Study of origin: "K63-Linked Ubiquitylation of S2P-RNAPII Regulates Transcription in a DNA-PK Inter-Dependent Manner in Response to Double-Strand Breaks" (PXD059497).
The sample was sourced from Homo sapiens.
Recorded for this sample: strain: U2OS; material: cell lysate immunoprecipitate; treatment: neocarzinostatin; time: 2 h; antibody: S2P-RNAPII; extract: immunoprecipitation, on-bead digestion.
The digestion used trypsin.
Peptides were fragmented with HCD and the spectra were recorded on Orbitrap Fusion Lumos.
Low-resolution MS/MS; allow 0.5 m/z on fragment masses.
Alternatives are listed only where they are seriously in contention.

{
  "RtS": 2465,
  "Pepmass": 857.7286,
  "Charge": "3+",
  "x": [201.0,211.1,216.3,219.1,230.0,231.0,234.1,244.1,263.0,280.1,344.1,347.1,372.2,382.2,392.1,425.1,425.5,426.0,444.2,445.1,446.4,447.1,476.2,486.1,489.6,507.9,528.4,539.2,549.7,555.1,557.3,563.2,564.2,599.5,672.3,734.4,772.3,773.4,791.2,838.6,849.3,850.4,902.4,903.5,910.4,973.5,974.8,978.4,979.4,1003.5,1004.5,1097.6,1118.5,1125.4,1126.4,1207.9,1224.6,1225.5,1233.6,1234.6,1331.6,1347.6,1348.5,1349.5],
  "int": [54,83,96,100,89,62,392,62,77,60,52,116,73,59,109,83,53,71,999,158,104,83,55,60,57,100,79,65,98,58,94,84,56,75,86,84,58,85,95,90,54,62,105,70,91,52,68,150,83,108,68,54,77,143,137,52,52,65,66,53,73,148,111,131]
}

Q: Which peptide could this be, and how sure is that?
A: SKKGGEFDEFVNDDTDDDLPISK
Chance of being right: 0.99

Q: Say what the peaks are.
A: 234.1 -> y2, 344.1 -> b3, 347.1 -> y3, 425.1 -> b8++, 444.2 -> y4, 445.1 -> y4 isotope, 447.1 -> b12+++, 489.6 -> b9++, 557.3 -> y5, 563.2 -> b10++, 672.3 -> y6, 734.4 -> b7, 849.3 -> b8, 902.4 -> y8, 903.5 -> y8 isotope, 910.4 -> y16-H2O++, 978.4 -> b9, 979.4 -> b9 isotope, 1003.5 -> y9, 1004.5 -> y9 isotope, 1118.5 -> y10, 1125.4 -> b10, 1224.6 -> b11, 1233.6 -> y11, 1234.6 -> y11 isotope, 1347.6 -> y12, 1348.5 -> y12 isotope